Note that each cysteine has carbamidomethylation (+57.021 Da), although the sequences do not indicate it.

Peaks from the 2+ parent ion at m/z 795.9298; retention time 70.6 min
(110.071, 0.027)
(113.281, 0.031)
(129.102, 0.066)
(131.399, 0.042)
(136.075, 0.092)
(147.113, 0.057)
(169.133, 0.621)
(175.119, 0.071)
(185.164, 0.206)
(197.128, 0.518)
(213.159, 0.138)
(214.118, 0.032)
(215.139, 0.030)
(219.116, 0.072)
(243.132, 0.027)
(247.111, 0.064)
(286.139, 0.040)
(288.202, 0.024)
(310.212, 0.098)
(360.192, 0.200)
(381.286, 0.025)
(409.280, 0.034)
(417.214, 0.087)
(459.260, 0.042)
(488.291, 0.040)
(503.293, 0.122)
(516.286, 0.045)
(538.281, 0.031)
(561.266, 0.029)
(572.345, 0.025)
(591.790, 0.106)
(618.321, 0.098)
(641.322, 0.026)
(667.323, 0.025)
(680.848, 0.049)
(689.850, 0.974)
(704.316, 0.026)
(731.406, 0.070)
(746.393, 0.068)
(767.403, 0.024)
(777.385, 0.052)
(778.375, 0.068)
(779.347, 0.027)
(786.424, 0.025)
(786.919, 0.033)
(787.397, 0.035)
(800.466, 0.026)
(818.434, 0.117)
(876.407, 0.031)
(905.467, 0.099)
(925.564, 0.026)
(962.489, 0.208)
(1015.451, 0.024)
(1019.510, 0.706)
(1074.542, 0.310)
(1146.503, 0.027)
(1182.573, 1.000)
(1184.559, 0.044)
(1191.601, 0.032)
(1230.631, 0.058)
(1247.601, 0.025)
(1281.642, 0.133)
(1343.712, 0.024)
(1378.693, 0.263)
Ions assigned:
| m/z | ion |
|---|---|
| 175.119 | y1 |
| 288.202 | y2 |
| 503.293 | y4 |
| 618.321 | y5 |
| 731.406 | y6 |
| 818.434 | y7 |
| 905.467 | y8 |
| 962.489 | y9 |
| 1019.510 | y10 |
| 1182.573 | y11 |
| 591.790 | y11++ |
| 1281.642 | y12 |
| 641.322 | y12++ |
| 1378.693 | y13 |
| 689.850 | y13++ |
| 746.393 | y14++ |
| 213.159 | b2 |
| 310.212 | b3 |
| 409.280 | b4 |
| 572.345 | b5 |
| 680.848 | y13-H2O++ |
| 185.164 | a2 |
| 381.286 | a4 |
| 786.919 | precursor-H2O++ |
| 169.133 | int. PV-CO |
| 197.128 | int. PV |
| 360.192 | int. PVY |
| 417.214 | int. PVYG |
| 561.266 | int. PVYGGS |
| 136.075 | Y immonium |
Match: VLPVYGGSSIDSQIR, 0.99
Modified residues: none | Precursor error: +2.3 ppm | Intensity explained: 80% | Backbone bonds with an ion: 13 of 14 | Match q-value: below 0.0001

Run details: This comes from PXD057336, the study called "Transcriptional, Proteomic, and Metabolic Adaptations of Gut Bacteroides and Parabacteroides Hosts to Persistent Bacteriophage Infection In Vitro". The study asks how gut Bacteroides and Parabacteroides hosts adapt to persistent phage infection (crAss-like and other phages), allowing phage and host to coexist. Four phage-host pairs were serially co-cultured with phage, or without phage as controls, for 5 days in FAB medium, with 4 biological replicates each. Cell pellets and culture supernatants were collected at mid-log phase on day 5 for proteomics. Digest: trypsin. The instrument in this experiment was Orbitrap Exploris 480; ions were fragmented by HCD.